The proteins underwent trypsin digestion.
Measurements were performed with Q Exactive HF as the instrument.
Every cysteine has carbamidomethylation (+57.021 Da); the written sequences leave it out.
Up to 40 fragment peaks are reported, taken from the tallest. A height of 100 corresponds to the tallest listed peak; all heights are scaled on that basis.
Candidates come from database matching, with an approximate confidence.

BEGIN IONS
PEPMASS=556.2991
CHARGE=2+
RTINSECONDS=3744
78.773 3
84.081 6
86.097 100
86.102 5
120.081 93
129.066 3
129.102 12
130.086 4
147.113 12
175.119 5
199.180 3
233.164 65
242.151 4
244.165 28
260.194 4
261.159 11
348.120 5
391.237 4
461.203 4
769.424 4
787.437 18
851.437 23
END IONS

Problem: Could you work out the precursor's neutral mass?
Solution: Neutral mass: 1110.584 Da; formula: (m/z − 1.00728) × 2.

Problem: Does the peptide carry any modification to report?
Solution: Yes. Reportable: oxidation on M5.

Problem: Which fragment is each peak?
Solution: y(1) at 147.113; y(2) at 260.194; y(3) at 391.237; y(7) at 851.437; b(2) at 261.159; y(1)-H2O at 129.102; y(1)-NH3 at 130.086; y(7)-CH4SO at 787.437; a(2) at 233.164; internal EAM[Oxidation] at 348.120; internal IEAM[Oxidation] at 461.203; Imm-K-NH3 at 84.081; Imm-L/I at 86.097; Imm-F at 120.081

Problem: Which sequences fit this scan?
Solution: FIEAM[Oxidation]IMIK
Estimated confidence: near certain, 98%
Other candidates: n/a